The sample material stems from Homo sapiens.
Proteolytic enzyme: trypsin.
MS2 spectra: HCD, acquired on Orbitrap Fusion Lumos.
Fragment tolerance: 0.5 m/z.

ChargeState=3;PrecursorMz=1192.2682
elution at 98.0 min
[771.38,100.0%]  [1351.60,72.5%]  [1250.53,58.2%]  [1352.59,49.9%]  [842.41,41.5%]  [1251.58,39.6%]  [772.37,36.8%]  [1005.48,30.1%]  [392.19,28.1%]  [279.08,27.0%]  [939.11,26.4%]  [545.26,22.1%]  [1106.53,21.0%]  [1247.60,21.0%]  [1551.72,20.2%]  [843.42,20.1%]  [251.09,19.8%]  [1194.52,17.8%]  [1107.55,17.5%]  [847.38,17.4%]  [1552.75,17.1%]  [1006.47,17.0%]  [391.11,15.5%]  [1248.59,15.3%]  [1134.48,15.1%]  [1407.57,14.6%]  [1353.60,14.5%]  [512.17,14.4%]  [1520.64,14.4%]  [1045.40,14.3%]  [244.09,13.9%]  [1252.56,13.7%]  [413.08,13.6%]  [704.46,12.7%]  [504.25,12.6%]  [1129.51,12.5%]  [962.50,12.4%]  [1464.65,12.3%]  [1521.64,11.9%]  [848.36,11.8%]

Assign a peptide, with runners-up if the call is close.
#1 MFIIDKVDGDIC[+57.0215]LLNEFSITGSTYAPEGEVLK	90%

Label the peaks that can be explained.
251.09 [a2], 279.08 [b2], 392.19 [b3], 545.26 [y5], 704.46 [b12^2+], 771.38 [y7], 772.37 [y7 13C], 842.41 [y8], 843.42 [y8 13C], 847.38 [b7], 848.36 [b7 13C], 939.11 [b16^2+], 962.50 [b8], 1005.48 [y9], 1006.47 [y9 13C], 1106.53 [y10], 1107.55 [y10 13C], 1134.48 [b10], 1247.60 [b11], 1248.59 [b11 13C], 1250.53 [y12], 1251.58 [y12 13C], 1351.60 [y13], 1352.59 [y13 13C], 1407.57 [b12], 1464.65 [y14], 1520.64 [b13], 1521.64 [b13 13C], 1551.72 [y15], 1552.75 [y15 13C]

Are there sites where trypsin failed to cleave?
1, namely after K6.

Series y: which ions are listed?
y5, y7, y8, y9, y10, y12, y13, y14 and y15.